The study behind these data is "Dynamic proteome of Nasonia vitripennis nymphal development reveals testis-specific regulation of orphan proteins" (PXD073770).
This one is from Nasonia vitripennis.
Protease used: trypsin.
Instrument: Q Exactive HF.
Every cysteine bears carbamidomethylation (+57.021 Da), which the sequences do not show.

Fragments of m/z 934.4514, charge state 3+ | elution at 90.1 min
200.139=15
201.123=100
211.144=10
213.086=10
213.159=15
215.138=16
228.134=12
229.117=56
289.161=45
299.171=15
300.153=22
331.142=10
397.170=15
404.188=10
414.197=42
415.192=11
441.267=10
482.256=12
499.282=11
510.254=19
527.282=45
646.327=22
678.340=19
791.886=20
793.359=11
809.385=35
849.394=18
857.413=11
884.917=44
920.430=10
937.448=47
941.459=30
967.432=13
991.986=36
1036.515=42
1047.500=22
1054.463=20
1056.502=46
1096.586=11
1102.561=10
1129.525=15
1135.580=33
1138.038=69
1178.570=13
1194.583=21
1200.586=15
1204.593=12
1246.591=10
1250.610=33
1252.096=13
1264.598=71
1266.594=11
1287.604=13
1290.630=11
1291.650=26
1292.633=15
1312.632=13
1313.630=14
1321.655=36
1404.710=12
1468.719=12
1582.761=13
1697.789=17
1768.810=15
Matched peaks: y2 +NR at 289.161, y3 +D at 404.188, y5 +NK at 646.327, y6 +Y at 809.385, y7 +Q at 937.448, y8 +V at 1036.515, y9 +V at 1135.580, y10 +D at 1250.610, y11 +A at 1321.655, y12 +F at 1468.719, y13 +N at 1582.761, y13²⁺ at 791.886, y14 +D at 1697.789, y14²⁺ at 849.394, y15 +A at 1768.810, y15²⁺ at 884.917, y16²⁺ +L at 941.459, y17²⁺ +T at 991.986, y18²⁺ +E at 1056.502, y19²⁺ +Y at 1138.038, y20²⁺ +L at 1194.583, b2 +DI at 229.117, b3 +A at 300.153, b4 +N at 414.197, b5 +L at 527.282, b8 +YET at 920.430, y18-H2O²⁺ at 1047.500, y19-NH3²⁺ at 1129.525, b4-NH3 at 397.170, b5-NH3 at 510.254, a2 at 201.123, internal NL-CO at 200.139, internal TL at 215.138, internal NL at 228.134, internal IAN at 299.171
Proposed peptide: DIANLYETLADNFADVVQYNKDNR (0.99)
Modifications: none
Molecular formula: C122H185N33O43
Calculated monoisotopic mass: 2800.3304 Da
Precursor error: +0.7 ppm
Observed mass: 2800.332 Da